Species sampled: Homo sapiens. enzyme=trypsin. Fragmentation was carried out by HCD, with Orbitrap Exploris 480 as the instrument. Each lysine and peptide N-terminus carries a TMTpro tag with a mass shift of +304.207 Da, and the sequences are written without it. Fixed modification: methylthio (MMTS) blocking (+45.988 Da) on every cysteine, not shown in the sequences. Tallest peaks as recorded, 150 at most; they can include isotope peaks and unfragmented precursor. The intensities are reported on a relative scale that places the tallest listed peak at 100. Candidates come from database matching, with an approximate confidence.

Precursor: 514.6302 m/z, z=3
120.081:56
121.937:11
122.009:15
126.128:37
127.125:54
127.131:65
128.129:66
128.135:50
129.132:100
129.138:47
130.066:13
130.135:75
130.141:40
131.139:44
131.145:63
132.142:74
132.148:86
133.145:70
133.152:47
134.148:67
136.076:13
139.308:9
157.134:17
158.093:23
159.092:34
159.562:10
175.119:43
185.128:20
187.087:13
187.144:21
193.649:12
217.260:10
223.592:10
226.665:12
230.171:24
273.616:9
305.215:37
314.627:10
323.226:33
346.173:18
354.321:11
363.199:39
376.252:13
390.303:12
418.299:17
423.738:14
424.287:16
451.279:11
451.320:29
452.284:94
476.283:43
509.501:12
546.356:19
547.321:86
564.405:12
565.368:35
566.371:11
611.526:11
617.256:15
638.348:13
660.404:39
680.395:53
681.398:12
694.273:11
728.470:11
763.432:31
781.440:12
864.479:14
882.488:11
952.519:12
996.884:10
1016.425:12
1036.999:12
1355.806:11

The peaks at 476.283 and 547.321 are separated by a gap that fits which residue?
The gap amounts to 71.038; the matching residue is alanine (A) at residue mass 71.037.

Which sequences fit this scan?
FIDTTLAITSR [very high, 99%]

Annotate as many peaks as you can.
imm. F	120.081
reporter	126.128
reporter	127.125
reporter	127.131
reporter	128.129
reporter	128.135
reporter	129.132
reporter	129.138
reporter	130.135
reporter	130.141
reporter	131.139
reporter	131.145
reporter	132.142
reporter	132.148
reporter	133.145
reporter	133.152
reporter	134.148
internal LA-CO	157.134
y1-NH3	158.093
y1	175.119
internal LA	185.128
cleaved tag	305.215
y3-NH3	346.173
y3	363.199
a1	424.287
b1	452.284
y4	476.283
y5	547.321
b2	565.368
b2 isotope	566.371
y6	660.404
b3	680.395
b3 isotope	681.398
b4-H2O	763.432
b4	781.440
b5-H2O	864.479
b5	882.488

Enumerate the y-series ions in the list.
y1, y3, y4, y5 and y6.

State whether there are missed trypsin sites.
No missed cleavages.